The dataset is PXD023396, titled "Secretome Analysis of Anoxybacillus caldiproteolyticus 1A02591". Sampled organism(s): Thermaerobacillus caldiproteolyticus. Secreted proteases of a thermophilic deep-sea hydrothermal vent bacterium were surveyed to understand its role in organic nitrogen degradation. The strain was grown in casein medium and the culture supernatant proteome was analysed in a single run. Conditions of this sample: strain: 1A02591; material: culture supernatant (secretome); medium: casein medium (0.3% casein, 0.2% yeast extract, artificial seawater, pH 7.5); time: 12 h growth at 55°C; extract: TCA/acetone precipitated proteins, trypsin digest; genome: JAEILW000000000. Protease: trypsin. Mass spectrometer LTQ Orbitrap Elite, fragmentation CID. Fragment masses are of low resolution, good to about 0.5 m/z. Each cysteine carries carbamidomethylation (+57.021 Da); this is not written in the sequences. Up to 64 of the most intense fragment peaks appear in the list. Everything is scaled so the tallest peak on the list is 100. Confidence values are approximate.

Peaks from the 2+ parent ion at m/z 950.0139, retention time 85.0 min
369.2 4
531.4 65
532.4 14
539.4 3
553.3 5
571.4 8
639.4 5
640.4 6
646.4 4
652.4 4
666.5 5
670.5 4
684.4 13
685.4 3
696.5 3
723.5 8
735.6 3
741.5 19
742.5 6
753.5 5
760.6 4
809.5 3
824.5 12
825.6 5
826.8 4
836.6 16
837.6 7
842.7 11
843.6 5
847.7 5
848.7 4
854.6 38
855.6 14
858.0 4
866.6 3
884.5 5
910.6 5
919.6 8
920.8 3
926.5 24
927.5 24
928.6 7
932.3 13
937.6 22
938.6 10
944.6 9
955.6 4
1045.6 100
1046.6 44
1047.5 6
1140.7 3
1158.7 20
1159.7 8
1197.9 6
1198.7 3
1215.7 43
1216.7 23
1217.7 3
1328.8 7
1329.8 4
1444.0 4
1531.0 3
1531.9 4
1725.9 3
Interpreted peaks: 531.4 = y5; 532.4 = y5 iso1; 553.3 = b6-H2O; 571.4 = b6; 646.4 = y6; 666.5 = b7-H2O; 684.4 = b7; 685.4 = b7 iso1; 723.5 = b8-H2O; 741.5 = b8; 760.6 = y7; 836.6 = b9-H2O; 847.7 = y8; 854.6 = b9; 855.6 = b9 iso1; 858.0 = y17^2+; 926.5 = y9-H2O; 927.5 = y9-NH3; 928.6 = y9-NH3 iso1; 937.6 = b10-H2O; 938.6 = b10-H2O iso1; 944.6 = y9; 955.6 = b10; 1045.6 = y10; 1046.6 = y10 iso1; 1140.7 = y11-H2O; 1158.7 = y11; 1159.7 = y11 iso1; 1215.7 = y12; 1216.7 = y12 iso1; 1328.8 = y13; 1329.8 = y13 iso1
Putative IDs:
* AILASDLGLTPSNDGSVIR	99%
Calculated mass: 1898.0109 Da
Explained intensity: 78%
Bonds covered: 10 of 18
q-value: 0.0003
Protein match: Ribosome-recycling factor (frr, A0A7V9Z4P4)
Species: Thermaerobacillus caldiproteolyticus
Observed mass: 1898.013 Da
Order not fixed by the main ion series: A1-I2, L3-D6, G15-R19